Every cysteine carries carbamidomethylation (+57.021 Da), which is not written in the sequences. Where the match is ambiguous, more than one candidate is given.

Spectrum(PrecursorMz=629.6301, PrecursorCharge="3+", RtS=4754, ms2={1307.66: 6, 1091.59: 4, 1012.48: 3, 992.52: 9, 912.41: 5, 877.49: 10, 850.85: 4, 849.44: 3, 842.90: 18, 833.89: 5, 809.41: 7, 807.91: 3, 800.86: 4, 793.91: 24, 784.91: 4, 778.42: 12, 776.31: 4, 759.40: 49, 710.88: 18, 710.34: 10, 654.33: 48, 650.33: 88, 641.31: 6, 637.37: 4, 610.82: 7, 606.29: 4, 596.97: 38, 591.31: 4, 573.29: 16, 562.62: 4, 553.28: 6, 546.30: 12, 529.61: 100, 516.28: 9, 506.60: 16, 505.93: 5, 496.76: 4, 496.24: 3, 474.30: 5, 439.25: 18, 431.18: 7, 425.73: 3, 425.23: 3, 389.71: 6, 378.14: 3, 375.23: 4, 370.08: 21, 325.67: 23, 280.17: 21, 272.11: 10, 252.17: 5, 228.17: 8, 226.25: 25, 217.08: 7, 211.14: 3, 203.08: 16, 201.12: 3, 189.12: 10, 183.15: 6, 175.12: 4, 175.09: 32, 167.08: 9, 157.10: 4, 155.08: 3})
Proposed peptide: AMS(ph)PISEVDVKPGFSSR (prob. 0.99)
Modifications: phosphorylation on S3
Precursor mass error: +2.1 ppm
Matched intensity: 66%
Cleavages seen: 12 of 16
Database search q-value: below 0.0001
Neutral mass: 1885.868 Da
Order not fixed by the main ion series: A1-M2, G13-S16
Peaks accounted for: int PG 155.08, a2 175.09, y1 175.12, int PI-CO 183.15, int IS 201.12, b2 203.08, int PI 211.14, int SE 217.08, int VK 228.17, b3-H3PO4 272.11, y6++ 325.67, b3 370.08, int S(ph)PI 378.14, y7++ 389.71, int SEVD 431.18, y8++ 439.25, y9++ 496.76, y14+++ 506.60, y10++ 546.30, y5 553.28, p-H3PO4+++ 596.97, y11++ 610.82, int PISEVD 641.31, y6 650.33, y12++ 654.33, y13++ 710.88, y14++ 759.40, y7 778.42, y15-H3PO4++ 793.91, y15-H2O++ 833.89, y15++ 842.90, y8 877.49, b9-H3PO4 912.41, y9 992.52, y10 1091.59, y12 1307.66

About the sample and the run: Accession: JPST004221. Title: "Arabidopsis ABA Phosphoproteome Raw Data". Biological source: Arabidopsis thaliana. Recorded for this sample: strain: Col-0; genotype: wild type; material: root; treatment: abscisic acid (ABA); dose: 50 µM; time: 0 min; extract: phosphopeptide enrichment (HAMMOC). Enzymatic digestion was performed using trypsin. Note that the data were acquired on Q Exactive with HCD fragmentation.